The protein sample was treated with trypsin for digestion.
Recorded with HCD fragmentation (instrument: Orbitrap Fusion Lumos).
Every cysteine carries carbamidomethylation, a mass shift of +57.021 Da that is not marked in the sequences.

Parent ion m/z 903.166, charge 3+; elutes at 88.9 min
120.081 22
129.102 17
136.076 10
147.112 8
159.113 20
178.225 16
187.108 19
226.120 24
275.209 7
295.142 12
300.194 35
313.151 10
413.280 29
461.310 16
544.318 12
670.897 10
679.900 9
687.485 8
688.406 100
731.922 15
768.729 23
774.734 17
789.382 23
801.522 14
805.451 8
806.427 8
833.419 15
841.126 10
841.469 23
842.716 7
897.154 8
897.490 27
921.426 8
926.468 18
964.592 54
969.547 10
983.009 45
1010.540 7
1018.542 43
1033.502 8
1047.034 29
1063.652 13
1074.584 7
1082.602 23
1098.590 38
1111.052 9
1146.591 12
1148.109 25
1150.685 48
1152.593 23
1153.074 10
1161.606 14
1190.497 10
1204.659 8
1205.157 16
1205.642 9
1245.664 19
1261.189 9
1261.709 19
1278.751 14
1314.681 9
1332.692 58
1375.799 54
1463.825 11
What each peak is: y1 +K 147.112, y2 +K 275.209, y4 +SV 461.310, y6 +LL 687.485, y7 +N 801.522, y8 +Y 964.592, y9 +V 1063.652, y10 +S 1150.685, y11 +Q 1278.751, y12 +P 1375.799, y12(2+) 688.406, y13(2+) +S 731.922, y14(2+) +F 805.451, y18(2+) 1018.542, y19(2+) +K 1082.602, y20(2+) +M 1148.109, y21(2+) +L 1204.659, y22(2+) +L 1261.189, b2 +SV 187.108, b3 +L 300.194, b4 +L 413.280, b5 +M 544.318, b9 969.547, b10 +E 1098.590, b11 +F 1245.664, b12 +S 1332.692, y1-H2O 129.102, y11-NH3 1261.709, y12-NH3(2+) 679.900, b12-H2O 1314.681, a2 159.113, p-H2O(3+) 897.154, p-NH3(3+) 897.490, PQ internal 226.120, SPQ-H2O internal 295.142, SPQ internal 313.151, Imm-F 120.081, Imm-Y 136.076, y21(2+) iso1 1205.157
Suggested sequence: SVLLMKPEAEFSPQSVYNLLSVKK 0.99
Elemental formula: C124H203N29O36S | Matched intensity: 70% | Precursor neutral mass: 2706.476 Da